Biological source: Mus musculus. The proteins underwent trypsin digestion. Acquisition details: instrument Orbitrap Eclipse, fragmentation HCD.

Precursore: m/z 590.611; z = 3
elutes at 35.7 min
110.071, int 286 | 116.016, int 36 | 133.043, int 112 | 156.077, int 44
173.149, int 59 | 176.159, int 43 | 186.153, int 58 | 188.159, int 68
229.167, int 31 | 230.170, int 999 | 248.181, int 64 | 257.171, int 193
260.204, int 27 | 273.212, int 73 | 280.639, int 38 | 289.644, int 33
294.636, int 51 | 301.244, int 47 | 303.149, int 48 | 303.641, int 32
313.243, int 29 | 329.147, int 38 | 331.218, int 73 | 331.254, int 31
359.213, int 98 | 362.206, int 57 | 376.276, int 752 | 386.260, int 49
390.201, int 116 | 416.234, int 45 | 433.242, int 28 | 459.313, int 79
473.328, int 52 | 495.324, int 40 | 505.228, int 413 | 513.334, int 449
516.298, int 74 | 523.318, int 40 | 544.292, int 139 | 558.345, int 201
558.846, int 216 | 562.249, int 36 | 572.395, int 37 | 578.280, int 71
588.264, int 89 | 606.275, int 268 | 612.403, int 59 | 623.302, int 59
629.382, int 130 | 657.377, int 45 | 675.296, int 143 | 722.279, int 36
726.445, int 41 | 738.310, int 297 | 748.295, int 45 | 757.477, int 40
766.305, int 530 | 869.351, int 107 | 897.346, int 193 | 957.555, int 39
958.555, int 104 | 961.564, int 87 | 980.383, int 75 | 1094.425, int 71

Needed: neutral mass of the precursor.
1768.811 Da, obtained as 3 × (m/z − 1.00728).

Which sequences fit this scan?
(tmt)-C(cam)DTC(cam)MM(ox)NVHK(tmt)
Chance of being right: 0.98

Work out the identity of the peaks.
mz,ion
230.170,intact tag
376.276,y1
766.305,b4
513.334,y2
505.228,b2
738.310,a4
110.071,Imm-H
606.275,b3
897.346,b5
257.171,y2++
390.201,b1
133.043,Imm-C(cam)
869.351,a5
588.264,b3-H2O
980.383,b6-CH4SO
1094.425,b7-CH4SO
578.280,a3
612.403,y3
362.206,a1
748.295,b4-H2O
726.445,y4
495.324,y2-H2O

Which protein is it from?
Protein kinase C beta type (Prkcb, P68404), residues 132 to 141.

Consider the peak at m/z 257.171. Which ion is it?
m/z 257.171 corresponds to y2++, i.e. the last 2 residues (HK), charge 2+.

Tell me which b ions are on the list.
b1, b2, b3, b4 and b5.

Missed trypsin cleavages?
No.